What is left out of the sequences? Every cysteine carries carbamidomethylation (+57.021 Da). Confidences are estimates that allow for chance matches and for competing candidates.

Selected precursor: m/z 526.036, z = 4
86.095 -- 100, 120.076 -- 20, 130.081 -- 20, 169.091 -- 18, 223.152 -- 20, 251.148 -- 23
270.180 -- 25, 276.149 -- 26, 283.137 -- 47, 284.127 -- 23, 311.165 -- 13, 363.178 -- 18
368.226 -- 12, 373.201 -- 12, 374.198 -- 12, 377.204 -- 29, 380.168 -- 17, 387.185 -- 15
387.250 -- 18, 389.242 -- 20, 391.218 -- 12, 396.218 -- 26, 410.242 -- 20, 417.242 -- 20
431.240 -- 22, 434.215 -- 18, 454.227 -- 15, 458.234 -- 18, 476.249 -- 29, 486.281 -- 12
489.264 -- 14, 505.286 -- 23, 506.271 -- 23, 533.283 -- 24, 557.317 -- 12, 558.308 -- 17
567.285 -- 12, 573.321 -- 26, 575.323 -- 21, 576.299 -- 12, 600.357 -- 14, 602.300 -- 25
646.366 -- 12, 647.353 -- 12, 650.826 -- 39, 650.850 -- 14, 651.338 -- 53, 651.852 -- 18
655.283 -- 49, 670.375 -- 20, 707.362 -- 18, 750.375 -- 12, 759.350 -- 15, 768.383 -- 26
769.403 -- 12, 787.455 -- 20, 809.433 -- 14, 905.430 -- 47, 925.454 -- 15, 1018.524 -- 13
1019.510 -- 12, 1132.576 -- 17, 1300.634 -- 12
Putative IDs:
  LVGFISAIPANIHIYDTEK (confidence 0.99)
Monoisotopic mass: 2100.1255 Da
Share of listed intensity explained: 43%
Bond coverage: 12 of 18
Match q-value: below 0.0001
Protein match: Glycylpeptide N-tetradecanoyltransferase 1 (NMT1, P30419)
Location: 222-240
Precursor neutral mass: 2100.115 Da
Order not shown by the fragments: L1-G3, I5-A7, Y15-D16, E18-K19
Matched peaks: imm. L/I = 86.095, b3+ = 270.180, y2+ = 276.149, internal-PAN = 283.137, y3+ = 377.204, b4+ = 417.242, y11+++ = 434.215, internal-PANIH = 533.283, y10++ = 602.300, internal-PANIHI = 646.366, y11++ = 650.826, y5+ = 655.283, b7-H2O+ = 670.375, y12++ = 707.362, y6-H2O+ = 750.375, y6+ = 768.383, y7+ = 905.430, y8+ = 1018.524, y9+ = 1132.576, y11+ = 1300.634

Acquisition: The sample was taken from Homo sapiens. For digestion, trypsin was used. Data were collected on TripleTOF 5600.